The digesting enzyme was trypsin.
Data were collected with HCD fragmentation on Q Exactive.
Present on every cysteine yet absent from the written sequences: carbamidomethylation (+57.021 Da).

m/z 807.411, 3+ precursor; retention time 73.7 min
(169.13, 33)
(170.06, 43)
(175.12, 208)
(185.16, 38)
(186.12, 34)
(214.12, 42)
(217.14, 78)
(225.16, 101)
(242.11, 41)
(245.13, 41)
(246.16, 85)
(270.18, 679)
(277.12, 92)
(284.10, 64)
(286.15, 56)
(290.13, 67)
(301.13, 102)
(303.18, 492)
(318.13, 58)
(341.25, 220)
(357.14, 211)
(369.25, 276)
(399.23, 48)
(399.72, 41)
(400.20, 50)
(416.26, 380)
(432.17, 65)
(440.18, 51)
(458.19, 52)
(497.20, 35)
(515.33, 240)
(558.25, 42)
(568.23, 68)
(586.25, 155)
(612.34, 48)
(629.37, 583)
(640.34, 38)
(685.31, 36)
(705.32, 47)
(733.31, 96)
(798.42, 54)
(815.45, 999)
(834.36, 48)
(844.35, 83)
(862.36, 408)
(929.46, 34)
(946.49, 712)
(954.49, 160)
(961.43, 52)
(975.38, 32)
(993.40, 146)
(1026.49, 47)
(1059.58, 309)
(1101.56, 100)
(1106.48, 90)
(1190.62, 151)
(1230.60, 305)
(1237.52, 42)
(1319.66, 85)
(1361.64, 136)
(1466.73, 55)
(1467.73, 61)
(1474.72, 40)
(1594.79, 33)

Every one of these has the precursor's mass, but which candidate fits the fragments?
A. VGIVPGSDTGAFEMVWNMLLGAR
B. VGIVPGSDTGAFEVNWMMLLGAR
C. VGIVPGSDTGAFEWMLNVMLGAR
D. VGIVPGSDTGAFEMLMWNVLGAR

Answer: D, VGIVPGSDTGAFEMLMWNVLGAR.

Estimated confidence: 0.99
Peak labels:
y1 175.12
y2 246.16
y3 303.18
y4 416.26
y5 515.33
y6 629.37
y7 815.45
y8 946.49
y9 1059.58
y10 1190.62
y11 1319.66
y12 1466.73
y14 1594.79
y19^2 1026.49
b3 270.18
b4 369.25
b11 954.49
b12 1101.56
b13 1230.60
b14 1361.64
b15 1474.72
y3-NH3 286.15
y4-NH3 399.23
y6-NH3 612.34
y7-NH3 798.42
y7-NH3^2 399.72
y8-NH3 929.46
a4 341.25
int NV-CO 186.12
int NV 214.12
int ML-CO 217.14
int PGS 242.11
int ML 245.13
int FE 277.12
int MW-CO 290.13
int WN 301.13
int MW 318.13
int PGSD 357.14
int WNV 400.20
int MWN 432.17
int PGSDT 458.19
y12 M+1 1467.73